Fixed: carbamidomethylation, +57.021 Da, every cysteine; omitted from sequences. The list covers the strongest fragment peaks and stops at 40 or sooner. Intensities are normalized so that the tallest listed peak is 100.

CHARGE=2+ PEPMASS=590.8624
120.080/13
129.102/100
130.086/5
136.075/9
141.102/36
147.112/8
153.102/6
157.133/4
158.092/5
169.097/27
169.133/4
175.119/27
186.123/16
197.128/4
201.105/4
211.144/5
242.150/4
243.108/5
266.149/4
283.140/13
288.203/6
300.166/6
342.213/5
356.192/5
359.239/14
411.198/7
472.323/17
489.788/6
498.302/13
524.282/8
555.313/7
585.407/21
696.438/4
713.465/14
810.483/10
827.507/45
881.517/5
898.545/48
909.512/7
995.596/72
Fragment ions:
- y9, 995.596
- y8, 898.545
- y7, 827.507
- b2-NH3, 169.097
- y1, 175.119
- y5, 585.407
- y4, 472.323
- b2, 186.123
- y3, 359.239
- y6, 713.465
- y9(2+), 498.302
- internal-PAN, 283.140
- y7-NH3, 810.483
- internal-PANQL, 524.282
- internal-PANQ, 411.198
- y2, 288.203
- y9-NH3(2+), 489.788
- y3-NH3, 342.213
- internal-NQL, 356.192
- internal-NQ, 243.108
- y8-NH3, 881.517
- y1-NH3, 158.092
- internal-QL, 242.150
- y6-NH3, 696.438
- b3-NH3, 266.149
Plausible peptides:
1. GKPANQLLALR, 99%
Modified residues: none
Formula: C52H93N17O14
Monoisotopic mass: 1179.7088 Da
Mass error: +1.2 ppm
Source protein: Phospholipase A-2-activating protein (PLAA, Q9Y263)
Protein positions: 651-661
Residues the ladder does not order: G1-K2

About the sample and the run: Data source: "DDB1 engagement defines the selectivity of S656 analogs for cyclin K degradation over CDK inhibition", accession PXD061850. The analysed material came from Homo sapiens. Conditions of this sample: strain: OCI-AML5; material: cells. The protein sample was treated with trypsin for digestion. Instrument used: Q Exactive HF. Fragmentation used: HCD.